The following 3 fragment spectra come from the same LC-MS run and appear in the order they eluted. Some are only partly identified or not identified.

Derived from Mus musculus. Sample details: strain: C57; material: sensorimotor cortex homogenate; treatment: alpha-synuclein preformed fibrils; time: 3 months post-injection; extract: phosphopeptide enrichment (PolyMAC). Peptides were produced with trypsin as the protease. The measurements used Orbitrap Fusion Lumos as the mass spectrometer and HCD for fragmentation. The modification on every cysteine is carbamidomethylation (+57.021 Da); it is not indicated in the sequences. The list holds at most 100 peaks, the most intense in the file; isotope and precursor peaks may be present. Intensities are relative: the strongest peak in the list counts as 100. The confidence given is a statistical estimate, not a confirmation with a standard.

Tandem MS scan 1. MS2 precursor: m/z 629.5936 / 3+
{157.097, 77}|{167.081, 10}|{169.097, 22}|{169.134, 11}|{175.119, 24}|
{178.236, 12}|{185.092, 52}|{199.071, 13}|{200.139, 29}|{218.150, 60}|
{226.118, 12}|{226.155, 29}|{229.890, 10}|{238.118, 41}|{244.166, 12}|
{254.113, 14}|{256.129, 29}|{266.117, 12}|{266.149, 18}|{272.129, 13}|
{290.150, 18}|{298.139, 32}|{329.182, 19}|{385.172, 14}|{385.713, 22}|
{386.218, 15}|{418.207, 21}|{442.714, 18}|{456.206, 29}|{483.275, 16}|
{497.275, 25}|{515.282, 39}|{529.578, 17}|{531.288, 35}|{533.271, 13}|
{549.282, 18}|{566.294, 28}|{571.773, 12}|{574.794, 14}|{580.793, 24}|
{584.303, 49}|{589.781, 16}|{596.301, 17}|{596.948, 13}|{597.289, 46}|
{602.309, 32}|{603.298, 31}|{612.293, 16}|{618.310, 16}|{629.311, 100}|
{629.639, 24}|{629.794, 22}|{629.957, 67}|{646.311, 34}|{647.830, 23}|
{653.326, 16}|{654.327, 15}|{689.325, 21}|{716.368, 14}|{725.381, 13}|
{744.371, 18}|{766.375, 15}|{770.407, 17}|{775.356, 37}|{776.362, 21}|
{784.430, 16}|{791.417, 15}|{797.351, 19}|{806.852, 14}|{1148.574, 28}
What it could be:
1. GTDDS(+79.97)PKNSQEDLQDR as its M+2 isotope [55%]
2. GTDDSPKNS(+79.97)QEDLQDR as its M+2 isotope [20%]
3. GT(+79.97)DDSPKNSQEDLQDR as its M+2 isotope [15%]
The site of the modification is ambiguous.
Fragment ions for the first candidate:
175.119 y1
266.149 y4 2+
290.150 y2
418.207 y3
531.288 y4
646.311 y5
775.356 y6
776.362 y6 13C
797.351 b8-H3PO4
806.852 b15-H3PO4 2+

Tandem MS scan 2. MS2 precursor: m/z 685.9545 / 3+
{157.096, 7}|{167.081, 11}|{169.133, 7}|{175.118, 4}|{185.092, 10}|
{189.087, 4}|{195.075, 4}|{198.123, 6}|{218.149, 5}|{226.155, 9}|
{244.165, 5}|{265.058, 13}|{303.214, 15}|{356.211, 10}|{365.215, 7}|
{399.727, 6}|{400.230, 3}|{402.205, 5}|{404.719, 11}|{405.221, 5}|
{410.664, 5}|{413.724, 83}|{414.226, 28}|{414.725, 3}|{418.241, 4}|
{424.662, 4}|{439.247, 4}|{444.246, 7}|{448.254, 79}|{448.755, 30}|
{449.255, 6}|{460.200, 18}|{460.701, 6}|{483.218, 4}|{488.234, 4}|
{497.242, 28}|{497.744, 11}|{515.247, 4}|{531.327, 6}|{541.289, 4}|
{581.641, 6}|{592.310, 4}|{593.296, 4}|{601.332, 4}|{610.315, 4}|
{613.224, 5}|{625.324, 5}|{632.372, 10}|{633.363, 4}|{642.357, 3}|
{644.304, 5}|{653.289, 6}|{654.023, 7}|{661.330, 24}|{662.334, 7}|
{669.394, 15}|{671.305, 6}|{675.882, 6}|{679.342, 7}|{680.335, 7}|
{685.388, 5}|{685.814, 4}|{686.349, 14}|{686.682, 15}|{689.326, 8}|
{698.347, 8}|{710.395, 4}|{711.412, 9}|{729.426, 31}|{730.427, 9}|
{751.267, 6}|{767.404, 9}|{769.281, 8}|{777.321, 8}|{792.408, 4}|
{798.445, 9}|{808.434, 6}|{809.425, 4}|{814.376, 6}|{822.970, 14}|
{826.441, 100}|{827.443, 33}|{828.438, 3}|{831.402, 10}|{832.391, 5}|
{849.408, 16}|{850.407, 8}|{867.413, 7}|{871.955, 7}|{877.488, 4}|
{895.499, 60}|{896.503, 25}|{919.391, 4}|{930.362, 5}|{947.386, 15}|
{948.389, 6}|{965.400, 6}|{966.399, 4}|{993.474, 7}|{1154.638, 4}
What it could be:
1. TSS(+79.97)KESS(+79.97)PVPS(+79.97)PTLDRK [45%]
2. TSS(+79.97)KES(+79.97)SPVPS(+79.97)PTLDRK [15%]
3. T(+79.97)SSKESS(+79.97)PVPS(+79.97)PTLDRK [15%]
4. TS(+79.97)SKESS(+79.97)PVPS(+79.97)PTLDRK [10%]
The site of the modification is ambiguous.
Fragment ions for the first candidate:
189.087 b2
303.214 y2
356.211 y6-H2O 2+
365.215 y6 2+
399.727 y7-H3PO4 2+
400.230 y3-H2O
418.241 y3
448.254 y8-H3PO4 2+
448.755 y8-H3PO4 2+ 13C
449.255 y8-H3PO4 2+ 13C2
488.234 y8-H2O 2+
497.242 y8 2+
497.744 y8 2+ 13C
515.247 b5-H3PO4
531.327 y4
613.224 b5
632.372 y5
653.289 precursor-H3PO4 3+
711.412 y6-H2O
729.426 y6
730.427 y6 13C
769.281 b7-H3PO4
798.445 y7-H3PO4
895.499 y8-H3PO4
896.503 y8-H3PO4 13C
965.400 b9-H3PO4
966.399 b9-H3PO4 13C
993.474 y8

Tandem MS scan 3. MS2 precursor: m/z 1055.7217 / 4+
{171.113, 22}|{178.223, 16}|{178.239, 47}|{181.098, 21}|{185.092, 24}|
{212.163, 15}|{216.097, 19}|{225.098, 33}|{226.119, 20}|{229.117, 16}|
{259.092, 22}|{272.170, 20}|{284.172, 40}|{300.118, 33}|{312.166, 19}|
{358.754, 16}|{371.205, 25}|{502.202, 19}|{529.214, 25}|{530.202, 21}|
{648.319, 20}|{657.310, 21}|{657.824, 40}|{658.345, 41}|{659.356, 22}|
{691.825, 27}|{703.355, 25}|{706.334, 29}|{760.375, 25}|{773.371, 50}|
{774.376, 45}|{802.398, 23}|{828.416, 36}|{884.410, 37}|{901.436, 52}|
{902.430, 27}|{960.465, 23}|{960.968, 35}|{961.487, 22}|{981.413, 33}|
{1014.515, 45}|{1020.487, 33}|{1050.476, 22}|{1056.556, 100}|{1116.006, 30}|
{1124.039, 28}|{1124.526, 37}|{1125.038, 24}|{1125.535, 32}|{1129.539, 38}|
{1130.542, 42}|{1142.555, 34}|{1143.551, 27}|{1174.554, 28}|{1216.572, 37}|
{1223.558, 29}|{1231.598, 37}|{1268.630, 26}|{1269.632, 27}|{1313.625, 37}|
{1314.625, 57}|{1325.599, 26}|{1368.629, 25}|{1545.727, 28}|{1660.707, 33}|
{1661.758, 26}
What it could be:
1. QSPDHPTLGAS(+79.97)VLHITENGPTEVDYS(+79.97)PSDIQDSSLSHK as its M+1 isotope [30%]
2. QSPDHPT(+79.97)LGASVLHITENGPTEVDYS(+79.97)PSDIQDSSLSHK as its M+1 isotope [20%]
3. QSPDHPTLGASVLHITENGPT(+79.97)EVDYS(+79.97)PSDIQDSSLSHK as its M+1 isotope [10%]
4. QSPDHPTLGASVLHIT(+79.97)ENGPTEVDYS(+79.97)PSDIQDSSLSHK as its M+1 isotope [10%]
The site of the modification is ambiguous.
Fragment ions for the first candidate:
216.097 b2
284.172 y2
300.118 int(SPD)
371.205 y3
648.319 y12-H2O 2+
657.310 y12 2+
658.345 y6
691.825 y13-H3PO4 2+
773.371 y7
774.376 y7 13C
884.410 y8-NH3
901.436 y8
1014.515 y9
1129.539 y10
1130.542 y10 13C
1216.572 y11
1313.625 y12
1314.625 y12 13C
1545.727 y14-H3PO4
1660.707 y15-H3PO4